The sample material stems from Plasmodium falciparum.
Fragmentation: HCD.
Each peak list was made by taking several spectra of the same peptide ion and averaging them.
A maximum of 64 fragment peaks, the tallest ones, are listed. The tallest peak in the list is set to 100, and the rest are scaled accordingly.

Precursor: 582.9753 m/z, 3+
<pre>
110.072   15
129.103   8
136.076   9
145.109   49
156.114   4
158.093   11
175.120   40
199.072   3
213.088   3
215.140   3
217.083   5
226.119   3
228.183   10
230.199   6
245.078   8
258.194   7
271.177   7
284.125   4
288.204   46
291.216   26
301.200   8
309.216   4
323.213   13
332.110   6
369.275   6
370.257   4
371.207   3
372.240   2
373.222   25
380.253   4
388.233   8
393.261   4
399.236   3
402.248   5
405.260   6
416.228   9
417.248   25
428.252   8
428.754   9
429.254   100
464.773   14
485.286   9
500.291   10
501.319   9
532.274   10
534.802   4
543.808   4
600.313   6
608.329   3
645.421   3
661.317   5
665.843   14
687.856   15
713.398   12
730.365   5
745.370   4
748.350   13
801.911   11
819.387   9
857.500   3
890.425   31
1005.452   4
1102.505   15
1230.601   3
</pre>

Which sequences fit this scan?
{"(itraq4)-IDK(itraq4)PDAASEDELR": 0.99}

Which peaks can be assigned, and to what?
y1: 175.120
y2: 288.204
y3: 417.248
y4: 532.274
y5: 661.317
y6: 748.350
y7: 819.387
y8: 890.425
y9: 1005.452
y10: 1102.505
y11++: 687.856
y12++: 745.370
b1: 258.194
b2: 373.222
b3: 645.421
b3++: 323.213
b5: 857.500
b5++: 429.254
b6++: 464.773
b7++: 500.291
b8++: 543.808
b9++: 608.329
b10++: 665.843
b11++: 730.365
y1-NH3: 158.093
y2-NH3: 271.177
y3-H2O: 399.236
b8-H2O++: 534.802
a1: 230.199
SE-H2O internal: 199.072
PD internal: 213.088
SE internal: 217.083
ED internal: 245.078
PDA internal: 284.125
SED internal: 332.110
K(itraq4)P internal: 370.257
DK(itraq4) internal: 388.233
DK(itraq4)P internal: 485.286
DK(itraq4)PD internal: 600.313
cleaved tag: 145.109